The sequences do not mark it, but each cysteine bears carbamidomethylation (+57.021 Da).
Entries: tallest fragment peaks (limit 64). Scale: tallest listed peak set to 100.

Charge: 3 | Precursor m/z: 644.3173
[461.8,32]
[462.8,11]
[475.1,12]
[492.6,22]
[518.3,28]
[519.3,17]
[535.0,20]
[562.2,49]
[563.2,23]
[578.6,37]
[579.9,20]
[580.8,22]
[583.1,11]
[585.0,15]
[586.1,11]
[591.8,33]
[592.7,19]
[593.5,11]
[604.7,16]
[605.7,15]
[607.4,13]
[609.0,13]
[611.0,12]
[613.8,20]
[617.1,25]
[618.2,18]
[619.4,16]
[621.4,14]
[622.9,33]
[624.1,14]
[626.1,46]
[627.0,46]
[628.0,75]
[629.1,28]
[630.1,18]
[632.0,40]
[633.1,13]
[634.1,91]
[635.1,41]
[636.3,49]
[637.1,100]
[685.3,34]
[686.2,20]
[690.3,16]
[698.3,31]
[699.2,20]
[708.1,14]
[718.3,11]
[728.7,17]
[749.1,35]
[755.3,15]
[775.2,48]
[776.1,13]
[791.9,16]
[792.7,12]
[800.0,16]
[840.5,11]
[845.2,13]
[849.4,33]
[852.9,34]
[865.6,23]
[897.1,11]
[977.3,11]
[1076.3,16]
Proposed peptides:
- SNFWVDFLM[Oxidation]GGVSAAVSK (prob. 0.99)
Modified residues: oxidation on M9
Calculated monoisotopic mass: 1929.9295 Da
Mass error: +0.3 ppm
Observed mass: 1929.930 Da
Stretches of unproven order: S1-F3, G11-V12, S17-K18
Fragment annotation: 461.8 -> y10(2+), 475.1 -> y5, 518.3 -> y11(2+), 535.0 -> b4, 562.2 -> y6, 563.2 -> y6 iso1, 578.6 -> b9(2+), 591.8 -> y12(2+), 607.4 -> b10(2+), 617.1 -> b5-NH3, 634.1 -> b5, 635.1 -> b5 iso1, 685.3 -> b12(2+), 718.3 -> y8, 728.7 -> b13(2+), 749.1 -> b6, 775.2 -> y9, 776.1 -> y9 iso1, 791.9 -> y15(2+), 800.0 -> b15(2+), 849.4 -> b16(2+)

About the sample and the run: For digestion, trypsin was used. Fragmentation technique: CID. Low-resolution MS/MS; allow 0.5 m/z on fragment masses.